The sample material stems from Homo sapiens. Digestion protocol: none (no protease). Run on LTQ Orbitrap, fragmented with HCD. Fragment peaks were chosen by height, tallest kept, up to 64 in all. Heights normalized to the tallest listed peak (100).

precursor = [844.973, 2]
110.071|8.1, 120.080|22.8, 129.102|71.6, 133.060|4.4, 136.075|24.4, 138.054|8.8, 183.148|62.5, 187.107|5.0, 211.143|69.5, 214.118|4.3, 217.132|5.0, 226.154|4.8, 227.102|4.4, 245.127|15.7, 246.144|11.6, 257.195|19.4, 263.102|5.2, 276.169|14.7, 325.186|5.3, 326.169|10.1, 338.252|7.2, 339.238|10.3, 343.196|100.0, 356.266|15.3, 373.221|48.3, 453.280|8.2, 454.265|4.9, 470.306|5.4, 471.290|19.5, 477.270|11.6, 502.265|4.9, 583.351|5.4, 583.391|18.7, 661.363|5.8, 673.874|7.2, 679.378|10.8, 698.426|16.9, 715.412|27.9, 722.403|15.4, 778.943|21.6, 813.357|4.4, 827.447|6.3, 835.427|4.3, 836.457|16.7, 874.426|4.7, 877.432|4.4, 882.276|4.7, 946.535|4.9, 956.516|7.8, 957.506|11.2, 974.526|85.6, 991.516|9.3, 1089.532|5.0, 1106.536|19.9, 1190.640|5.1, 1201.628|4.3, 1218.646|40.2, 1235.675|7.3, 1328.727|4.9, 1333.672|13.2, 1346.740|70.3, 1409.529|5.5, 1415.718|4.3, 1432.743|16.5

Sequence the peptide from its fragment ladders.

The precursor at m/z 844.973 with charge 2+ has a neutral mass of 1687.931 Da.

y series, reading in from the C-terminus, initial value water plus a proton (19.018):
y1 133.060: +114.042 = N
y2 246.144: +113.084 = L/I
y3 343.196: +97.052 = P
y4 471.290: +128.094 = K
y6 715.412: +244.122 = a gap, perhaps F + P, or L/I + M
y8 991.516: +276.104 = a gap, perhaps E + F
y9 1106.536: +115.020 = D
y11 1333.672: +227.136 = a gap, perhaps A + R, or L/I + N, or Q + V
y12 1432.743: +99.071 = V
From the last y ion up to MH+: 256.20 = maybe K + K

b ladder, read from the N-terminal end, beginning with a proton (1.007):
b2 257.195: +256.188 = maybe K + K
b3 356.266: +99.071 = V
b4 470.306: +114.040 = N
b5 583.391: +113.085 = L/I
b ion 974.526: +391.135 = an unresolved gap
b ion 1218.646: +244.120 = a gap, perhaps F + P, or L/I + M
b ion 1346.740: +128.094 = K
Last b -> MH+ - H2O (whole peptide): 324.19 = an unresolved gap

What the steps support is [256.188 Da]VNLD[276.104 Da][244.120 Da]KPLN; they leave the rest open. Read L as L or I.

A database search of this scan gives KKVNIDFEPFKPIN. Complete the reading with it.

- KK: calculated 256.190, observed 256.188
- FE: calculated 276.111, observed 276.104
- PF: calculated 244.121, observed 244.120
Total: 1687.930 Da calculated, 1687.931 Da from the precursor.

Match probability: 99%
Marked peaks:
y1	133.060
y2	246.144
y3	343.196
y4	471.290
y6	715.412
y8	991.516
y9	1106.536
y11	1333.672
y12	1432.743
b2	257.195
b3	356.266
b4	470.306
b5	583.391
b8	974.526
b10	1218.646
b11	1346.740
b11^2	673.874
b12^2	722.403
b13^2	778.943
y3-H2O	325.186
y3-NH3	326.169
y4-NH3	454.265
y12-NH3	1415.718
b3-H2O	338.252
b3-NH3	339.238
b4-NH3	453.280
b8-H2O	956.516
b8-NH3	957.506
b10-NH3	1201.628
b11-H2O	1328.727
a8	946.535
precursor-NH3^2	836.457
int. PI-CO	183.148
int. PI	211.143
int. VN	214.118
int. PF-CO	217.132
int. KP	226.154
int. EP	227.102
int. PF	245.127
int. DF	263.102
int. FK	276.169
int. PFK	373.221
int. EPFK	502.265
Imm-F	120.080